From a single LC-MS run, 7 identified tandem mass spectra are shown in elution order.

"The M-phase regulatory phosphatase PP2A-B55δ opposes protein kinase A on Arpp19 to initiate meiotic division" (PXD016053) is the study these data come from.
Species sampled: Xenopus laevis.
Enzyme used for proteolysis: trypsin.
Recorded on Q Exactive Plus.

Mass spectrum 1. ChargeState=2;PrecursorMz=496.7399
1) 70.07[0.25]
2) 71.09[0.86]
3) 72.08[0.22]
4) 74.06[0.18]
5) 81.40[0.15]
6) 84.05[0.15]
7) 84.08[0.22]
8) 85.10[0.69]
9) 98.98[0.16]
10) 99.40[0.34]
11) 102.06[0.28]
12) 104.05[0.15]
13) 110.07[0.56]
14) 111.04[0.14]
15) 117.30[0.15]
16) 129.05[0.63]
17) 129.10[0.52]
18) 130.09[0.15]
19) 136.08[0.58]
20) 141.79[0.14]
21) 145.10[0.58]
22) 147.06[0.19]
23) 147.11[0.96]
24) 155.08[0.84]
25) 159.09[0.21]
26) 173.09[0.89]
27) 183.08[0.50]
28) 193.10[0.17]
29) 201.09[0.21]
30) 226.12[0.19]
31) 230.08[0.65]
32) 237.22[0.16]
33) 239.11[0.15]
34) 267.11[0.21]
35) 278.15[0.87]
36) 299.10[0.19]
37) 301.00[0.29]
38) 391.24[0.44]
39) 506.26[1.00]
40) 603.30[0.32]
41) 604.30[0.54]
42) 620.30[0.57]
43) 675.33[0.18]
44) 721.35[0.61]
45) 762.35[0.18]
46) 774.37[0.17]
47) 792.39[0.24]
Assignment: EAATNN(+0.98)LMK
Est. probability: 95%
Explained intensity: 45%
Peak labels:
1) 70.07[0.25] [?]
2) 71.09[0.86] [?]
3) 72.08[0.22] [?]
4) 74.06[0.18] [imm T]
5) 81.40[0.15] [?]
6) 84.05[0.15] [imm E-H2O]
7) 84.08[0.22] [imm K-NH3]
8) 85.10[0.69] [?]
9) 98.98[0.16] [?]
10) 99.40[0.34] [?]
11) 102.06[0.28] [a1]
12) 104.05[0.15] [imm M]
13) 110.07[0.56] [?]
14) 111.04[0.14] [?]
15) 117.30[0.15] [?]
16) 129.05[0.63] [?]
17) 129.10[0.52] [y1-H2O]
18) 130.09[0.15] [y1-NH3]
19) 136.08[0.58] [?]
20) 141.79[0.14] [?]
21) 145.10[0.58] [?]
22) 147.06[0.19] [?]
23) 147.11[0.96] [y1]
24) 155.08[0.84] [?]
25) 159.09[0.21] [?]
26) 173.09[0.89] [a2]
27) 183.08[0.50] [b2-H2O]
28) 193.10[0.17] [?]
29) 201.09[0.21] [b2]
30) 226.12[0.19] [?]
31) 230.08[0.65] [?]
32) 237.22[0.16] [?]
33) 239.11[0.15] [?]
34) 267.11[0.21] [?]
35) 278.15[0.87] [y2]
36) 299.10[0.19] [?]
37) 301.00[0.29] [?]
38) 391.24[0.44] [y3]
39) 506.26[1.00] [y4]
40) 603.30[0.32] [?]
41) 604.30[0.54] [?]
42) 620.30[0.57] [y5]
43) 675.33[0.18] [?]
44) 721.35[0.61] [y6]
45) 762.35[0.18] [?]
46) 774.37[0.17] [y7-H2O]
47) 792.39[0.24] [y7]

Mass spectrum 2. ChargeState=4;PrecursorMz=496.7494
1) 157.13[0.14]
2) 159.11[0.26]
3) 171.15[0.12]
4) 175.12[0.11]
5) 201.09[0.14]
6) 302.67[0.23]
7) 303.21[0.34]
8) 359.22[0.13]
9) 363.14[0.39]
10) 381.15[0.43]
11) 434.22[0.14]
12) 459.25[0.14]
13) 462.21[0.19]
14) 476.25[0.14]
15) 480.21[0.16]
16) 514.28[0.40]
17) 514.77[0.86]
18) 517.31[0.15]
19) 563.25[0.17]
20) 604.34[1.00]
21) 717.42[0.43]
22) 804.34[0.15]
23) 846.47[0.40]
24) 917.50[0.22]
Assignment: ENHVTN(+0.98)GSVQAELSVDRK
Est. probability: 85%
Also possible: ENHVTNGSVQ(+0.98)AELSVDRK (5%)
Explained intensity: 84%
Peak labels, taking the likeliest candidate:
1) 157.13[0.14] [?]
2) 159.11[0.26] [?]
3) 171.15[0.12] [?]
4) 175.12[0.11] [?]
5) 201.09[0.14] [int(AE)]
6) 302.67[0.23] [y5^2]
7) 303.21[0.34] [y2]
8) 359.22[0.13] [y6^2]
9) 363.14[0.39] [b3-H2O]
10) 381.15[0.43] [b3]
11) 434.22[0.14] [?]
12) 459.25[0.14] [y8^2]
13) 462.21[0.19] [b4-H2O]
14) 476.25[0.14] [?]
15) 480.21[0.16] [b4]
16) 514.28[0.40] [y9-H2O^2]
17) 514.77[0.86] [y9-NH3^2]
18) 517.31[0.15] [y4]
19) 563.25[0.17] [b5-H2O]
20) 604.34[1.00] [y5]
21) 717.42[0.43] [y6]
22) 804.34[0.15] [?]
23) 846.47[0.40] [y7]
24) 917.50[0.22] [y8]

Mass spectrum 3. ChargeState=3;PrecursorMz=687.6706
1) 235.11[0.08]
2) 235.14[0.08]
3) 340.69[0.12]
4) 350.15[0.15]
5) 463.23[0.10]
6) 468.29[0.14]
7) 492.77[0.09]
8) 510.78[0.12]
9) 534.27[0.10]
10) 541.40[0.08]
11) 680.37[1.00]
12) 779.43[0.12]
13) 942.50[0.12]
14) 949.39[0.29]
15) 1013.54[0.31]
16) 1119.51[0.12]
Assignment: DKETTEGMGVAYVPN(+0.98)HIAK
Est. probability: 90%
Explained intensity: 84%
Peak labels:
1) 235.11[0.08] [int(AY)]
2) 235.14[0.08] [?]
3) 340.69[0.12] [y6^2]
4) 350.15[0.15] [int(PN(+0.98)H)]
5) 463.23[0.10] [int(PN(+0.98)HI)]
6) 468.29[0.14] [y4]
7) 492.77[0.09] [?]
8) 510.78[0.12] [?]
9) 534.27[0.10] [?]
10) 541.40[0.08] [?]
11) 680.37[1.00] [y6]
12) 779.43[0.12] [y7]
13) 942.50[0.12] [y8]
14) 949.39[0.29] [b9]
15) 1013.54[0.31] [y9]
16) 1119.51[0.12] [b11]

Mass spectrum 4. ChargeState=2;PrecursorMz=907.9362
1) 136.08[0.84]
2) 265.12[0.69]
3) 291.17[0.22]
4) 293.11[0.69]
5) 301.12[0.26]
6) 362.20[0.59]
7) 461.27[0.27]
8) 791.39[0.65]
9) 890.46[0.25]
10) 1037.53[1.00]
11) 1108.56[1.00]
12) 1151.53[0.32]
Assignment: YEEGNIAFVENSVAGSK via the M+1 peak
Est. probability: 99%
Explained intensity: 95%
Peak labels:
1) 136.08[0.84] [imm Y]
2) 265.12[0.69] [a2]
3) 291.17[0.22] [y3]
4) 293.11[0.69] [b2]
5) 301.12[0.26] [int(EGN)]
6) 362.20[0.59] [y4]
7) 461.27[0.27] [y5]
8) 791.39[0.65] [y8]
9) 890.46[0.25] [y9]
10) 1037.53[1.00] [y10]
11) 1108.56[1.00] [y11]
12) 1151.53[0.32] [?]

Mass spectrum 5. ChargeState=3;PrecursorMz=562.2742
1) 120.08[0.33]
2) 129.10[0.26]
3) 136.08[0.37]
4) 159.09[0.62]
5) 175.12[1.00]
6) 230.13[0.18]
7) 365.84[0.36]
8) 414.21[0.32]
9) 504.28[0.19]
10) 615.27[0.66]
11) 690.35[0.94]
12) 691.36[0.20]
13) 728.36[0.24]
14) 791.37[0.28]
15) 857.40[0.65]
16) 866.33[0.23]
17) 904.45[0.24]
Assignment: RDVEDLEHWISER via the M+1 peak
Est. probability: 99%
Explained intensity: 66%
Peak labels:
1) 120.08[0.33] [?]
2) 129.10[0.26] [?]
3) 136.08[0.37] [?]
4) 159.09[0.62] [imm W]
5) 175.12[1.00] [y1]
6) 230.13[0.18] [?]
7) 365.84[0.36] [?]
8) 414.21[0.32] [y6^2]
9) 504.28[0.19] [y4]
10) 615.27[0.66] [b5]
11) 690.35[0.94] [y5]
12) 691.36[0.20] [?]
13) 728.36[0.24] [b6]
14) 791.37[0.28] [?]
15) 857.40[0.65] [b7]
16) 866.33[0.23] [?]
17) 904.45[0.24] [?]

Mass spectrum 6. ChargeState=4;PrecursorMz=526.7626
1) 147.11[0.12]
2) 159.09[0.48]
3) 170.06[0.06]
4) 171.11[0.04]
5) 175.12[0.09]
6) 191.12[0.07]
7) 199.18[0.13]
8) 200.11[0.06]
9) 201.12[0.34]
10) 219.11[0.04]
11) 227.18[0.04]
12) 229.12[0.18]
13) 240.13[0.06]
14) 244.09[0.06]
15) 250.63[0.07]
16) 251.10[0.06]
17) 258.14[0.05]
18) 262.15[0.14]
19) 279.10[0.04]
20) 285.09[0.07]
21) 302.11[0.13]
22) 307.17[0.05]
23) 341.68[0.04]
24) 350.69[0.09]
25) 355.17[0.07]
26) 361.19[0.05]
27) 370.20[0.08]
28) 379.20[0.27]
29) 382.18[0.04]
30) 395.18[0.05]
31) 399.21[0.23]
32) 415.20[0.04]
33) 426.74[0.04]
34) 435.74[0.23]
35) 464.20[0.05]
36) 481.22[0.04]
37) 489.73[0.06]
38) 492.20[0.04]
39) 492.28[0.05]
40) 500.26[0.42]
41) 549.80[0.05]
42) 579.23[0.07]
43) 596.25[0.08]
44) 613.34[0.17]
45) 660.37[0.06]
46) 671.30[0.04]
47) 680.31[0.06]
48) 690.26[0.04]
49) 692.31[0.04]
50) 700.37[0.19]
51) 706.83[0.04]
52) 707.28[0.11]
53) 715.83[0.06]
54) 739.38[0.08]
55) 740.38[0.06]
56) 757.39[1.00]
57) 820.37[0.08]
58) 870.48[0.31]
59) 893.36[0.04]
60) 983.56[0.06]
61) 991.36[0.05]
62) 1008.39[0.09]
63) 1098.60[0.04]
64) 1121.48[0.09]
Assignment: CQKICDQWDLLGSLTHSR via the M+1 peak
Est. probability: 90%
Explained intensity: 75%
Peak labels:
1) 147.11[0.12] [?]
2) 159.09[0.48] [imm W]
3) 170.06[0.06] [?]
4) 171.11[0.04] [int(LG)]
5) 175.12[0.09] [y1]
6) 191.12[0.07] [?]
7) 199.18[0.13] [int(LL-CO)]
8) 200.11[0.06] [y3^2]
9) 201.12[0.34] [int(SL)]
10) 219.11[0.04] [?]
11) 227.18[0.04] [int(LL)]
12) 229.12[0.18] [int(DL)]
13) 240.13[0.06] [int(LGS-H2O)]
14) 244.09[0.06] [int(DQ)]
15) 250.63[0.07] [y4^2]
16) 251.10[0.06] [?]
17) 258.14[0.05] [int(LGS)]
18) 262.15[0.14] [y2]
19) 279.10[0.04] [?]
20) 285.09[0.07] [?]
21) 302.11[0.13] [int(WD)]
22) 307.17[0.05] [y5^2]
23) 341.68[0.04] [y6-H2O^2]
24) 350.69[0.09] [y6^2]
25) 355.17[0.07] [?]
26) 361.19[0.05] [?]
27) 370.20[0.08] [y7-H2O^2]
28) 379.20[0.27] [y7^2]
29) 382.18[0.04] [y3-NH3]
30) 395.18[0.05] [?]
31) 399.21[0.23] [y3]
32) 415.20[0.04] [int(WDL)]
33) 426.74[0.04] [y8-H2O^2]
34) 435.74[0.23] [y8^2]
35) 464.20[0.05] [?]
36) 481.22[0.04] [?]
37) 489.73[0.06] [?]
38) 492.20[0.04] [?]
39) 492.28[0.05] [y9^2]
40) 500.26[0.42] [y4]
41) 549.80[0.05] [y10^2]
42) 579.23[0.07] [?]
43) 596.25[0.08] [?]
44) 613.34[0.17] [y5]
45) 660.37[0.06] [?]
46) 671.30[0.04] [?]
47) 680.31[0.06] [?]
48) 690.26[0.04] [?]
49) 692.31[0.04] [?]
50) 700.37[0.19] [y6]
51) 706.83[0.04] [?]
52) 707.28[0.11] [?]
53) 715.83[0.06] [?]
54) 739.38[0.08] [y7-H2O]
55) 740.38[0.06] [?]
56) 757.39[1.00] [y7]
57) 820.37[0.08] [?]
58) 870.48[0.31] [y8]
59) 893.36[0.04] [?]
60) 983.56[0.06] [y9]
61) 991.36[0.05] [?]
62) 1008.39[0.09] [?]
63) 1098.60[0.04] [y10]
64) 1121.48[0.09] [?]

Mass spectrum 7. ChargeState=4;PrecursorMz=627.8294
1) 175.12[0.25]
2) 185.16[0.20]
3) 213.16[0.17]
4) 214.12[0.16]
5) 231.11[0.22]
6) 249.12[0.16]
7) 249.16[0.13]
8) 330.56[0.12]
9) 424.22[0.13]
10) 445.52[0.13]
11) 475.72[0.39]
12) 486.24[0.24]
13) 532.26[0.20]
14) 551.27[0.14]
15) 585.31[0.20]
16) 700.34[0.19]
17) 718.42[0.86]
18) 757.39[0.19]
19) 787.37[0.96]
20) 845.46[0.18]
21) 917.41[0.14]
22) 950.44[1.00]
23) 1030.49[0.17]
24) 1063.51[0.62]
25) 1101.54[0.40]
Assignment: EFGYLHSTIALLVLYSDVSSHR via the M+1 peak
Est. probability: 90%
Explained intensity: 72%
Peak labels:
1) 175.12[0.25] [y1]
2) 185.16[0.20] [int(LV-CO)]
3) 213.16[0.17] [int(LV)]
4) 214.12[0.16] [?]
5) 231.11[0.22] [?]
6) 249.12[0.16] [a2]
7) 249.16[0.13] [?]
8) 330.56[0.12] [?]
9) 424.22[0.13] [?]
10) 445.52[0.13] [?]
11) 475.72[0.39] [y8^2]
12) 486.24[0.24] [y4]
13) 532.26[0.20] [y9^2]
14) 551.27[0.14] [b10-H2O^2]
15) 585.31[0.20] [y5]
16) 700.34[0.19] [y6]
17) 718.42[0.86] [?]
18) 757.39[0.19] [?]
19) 787.37[0.96] [y7]
20) 845.46[0.18] [?]
21) 917.41[0.14] [b8-H2O]
22) 950.44[1.00] [y8]
23) 1030.49[0.17] [b9-H2O]
24) 1063.51[0.62] [y9]
25) 1101.54[0.40] [b10-H2O]